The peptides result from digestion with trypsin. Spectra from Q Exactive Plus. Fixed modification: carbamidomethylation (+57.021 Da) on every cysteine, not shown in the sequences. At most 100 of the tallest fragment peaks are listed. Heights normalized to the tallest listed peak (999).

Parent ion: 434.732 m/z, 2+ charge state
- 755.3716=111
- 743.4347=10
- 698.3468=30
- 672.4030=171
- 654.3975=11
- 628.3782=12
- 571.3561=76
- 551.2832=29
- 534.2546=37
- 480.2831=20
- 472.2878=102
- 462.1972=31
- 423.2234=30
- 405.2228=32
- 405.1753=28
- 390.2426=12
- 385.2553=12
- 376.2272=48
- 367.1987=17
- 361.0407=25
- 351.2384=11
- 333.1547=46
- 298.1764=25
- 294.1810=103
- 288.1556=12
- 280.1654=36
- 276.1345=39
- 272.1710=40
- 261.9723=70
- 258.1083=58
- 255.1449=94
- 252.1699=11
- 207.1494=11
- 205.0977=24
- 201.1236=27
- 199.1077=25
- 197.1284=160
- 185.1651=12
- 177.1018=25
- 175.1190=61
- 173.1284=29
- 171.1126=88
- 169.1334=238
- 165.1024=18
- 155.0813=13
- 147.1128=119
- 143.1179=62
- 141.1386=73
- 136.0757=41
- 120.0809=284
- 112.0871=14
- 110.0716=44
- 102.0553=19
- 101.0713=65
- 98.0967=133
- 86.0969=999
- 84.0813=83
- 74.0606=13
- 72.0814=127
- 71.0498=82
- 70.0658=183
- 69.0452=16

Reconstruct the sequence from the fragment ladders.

Since the precursor at m/z 434.732 has charge 2+, its neutral mass is 867.449 Da.

With water plus a proton (19.018) as the starting point, the y ladder from the C-terminus reads:
y1 147.1128: +128.0950 = K
y2 294.1810: +147.0682 = F
y3 423.2234: +129.0424 = E
y4 551.2832: +128.0598 = Q
y5 698.3468: +147.0636 = F
y6 755.3716: +57.0248 = G
Subtract the last y ion from the whole peptide (MH+): 113.09 = L/I

Peptide match LGFQEFK; calc. mass 867.449 Da. Telling L from I takes more than these masses.

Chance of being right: 99%
Fragment ions:
86.0969,immonium L/I
120.0809,immonium F
147.1128,y1
755.3716,y6
294.1810,y2
171.1126,b2
84.0813,immonium K-NH3
101.0713,immonium Q
143.1179,a2
258.1083,internal QE
333.1547,internal GFQ
276.1345,internal FQ
534.2546,y4-NH3
462.1972,internal GFQE
698.3468,y5
423.2234,y3
551.2832,y4
405.1753,internal FQE
177.1018,internal GF-CO
205.0977,internal GF
102.0553,immonium E